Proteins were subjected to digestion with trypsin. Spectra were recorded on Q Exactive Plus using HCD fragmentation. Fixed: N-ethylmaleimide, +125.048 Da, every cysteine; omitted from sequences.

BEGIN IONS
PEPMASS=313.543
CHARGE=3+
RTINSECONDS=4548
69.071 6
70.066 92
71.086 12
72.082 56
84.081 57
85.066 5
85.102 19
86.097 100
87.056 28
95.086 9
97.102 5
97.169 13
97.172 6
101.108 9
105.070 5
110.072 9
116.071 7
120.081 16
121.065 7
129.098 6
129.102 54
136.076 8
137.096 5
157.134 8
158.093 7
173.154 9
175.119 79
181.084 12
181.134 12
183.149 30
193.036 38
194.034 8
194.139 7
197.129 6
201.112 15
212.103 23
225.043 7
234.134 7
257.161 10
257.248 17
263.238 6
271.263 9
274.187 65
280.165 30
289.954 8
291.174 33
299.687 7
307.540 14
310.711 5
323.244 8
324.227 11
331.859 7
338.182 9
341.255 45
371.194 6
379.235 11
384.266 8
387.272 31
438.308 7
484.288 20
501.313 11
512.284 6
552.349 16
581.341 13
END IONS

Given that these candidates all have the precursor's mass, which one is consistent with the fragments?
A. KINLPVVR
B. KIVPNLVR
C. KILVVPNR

B, namely KIVPNLVR. In terms of matched b and y ions, the counts are 2 for A, 9 for B and 1 for C.

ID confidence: 0.99
Explained peaks:
| m/z | ion |
|---|---|
| 70.07 | imm. P |
| 72.08 | imm. V |
| 84.08 | imm. K-17 |
| 86.10 | imm. L/I |
| 87.06 | imm. N |
| 101.11 | a1 |
| 158.09 | y1-17 |
| 175.12 | y1 |
| 194.14 | y3^2 |
| 197.13 | int VP |
| 212.10 | int PN |
| 257.16 | y2-17 |
| 274.19 | y2 |
| 291.17 | y5-17^2 |
| 299.69 | y5^2 |
| 307.54 | parent-18^3 |
| 323.24 | b3-18 |
| 324.23 | b3-17 |
| 341.26 | b3 |
| 387.27 | y3 |
| 438.31 | b4 |
| 484.29 | y4-17 |
| 501.31 | y4 |
| 552.35 | b5 |
| 581.34 | y5-17 |